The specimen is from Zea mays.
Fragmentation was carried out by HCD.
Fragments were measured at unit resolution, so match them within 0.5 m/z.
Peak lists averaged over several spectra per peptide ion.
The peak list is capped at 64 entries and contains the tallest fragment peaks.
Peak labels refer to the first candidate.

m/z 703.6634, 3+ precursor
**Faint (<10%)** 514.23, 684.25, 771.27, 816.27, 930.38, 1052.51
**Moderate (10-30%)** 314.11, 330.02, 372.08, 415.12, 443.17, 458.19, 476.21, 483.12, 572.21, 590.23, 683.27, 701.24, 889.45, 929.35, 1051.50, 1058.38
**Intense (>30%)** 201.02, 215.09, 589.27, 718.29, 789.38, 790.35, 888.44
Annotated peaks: [(476.21, "y4"), (589.27, "y5"), (718.29, "y6"), (789.38, "y7"), (888.44, "y8"), (1051.50, "y9"), (372.08, "b3"), (572.21, "b5"), (701.24, "b6"), (929.35, "b8"), (1058.38, "b9"), (330.02, "y3-NH3"), (458.19, "y4-H2O"), (771.27, "y7-H2O"), (483.12, "b4-H2O"), (683.27, "b6-H2O"), (215.09, "a2"), (590.23, "y5 iso1"), (684.25, "b6-H2O iso1"), (790.35, "y7 iso1"), (889.45, "y8 iso1"), (930.38, "b8 iso1"), (1052.51, "y9 iso1")]
Proposed sequence: ELEEAEIDEYVAEIEAEK
Estimated confidence: 0.99
Formula: C91H141N19O38
Theoretical neutral mass: 2107.9685 Da
Share of listed intensity explained: 84%
Order not fixed by the main ion series: E1-E3, E4-A5, I7-D8, E15-K18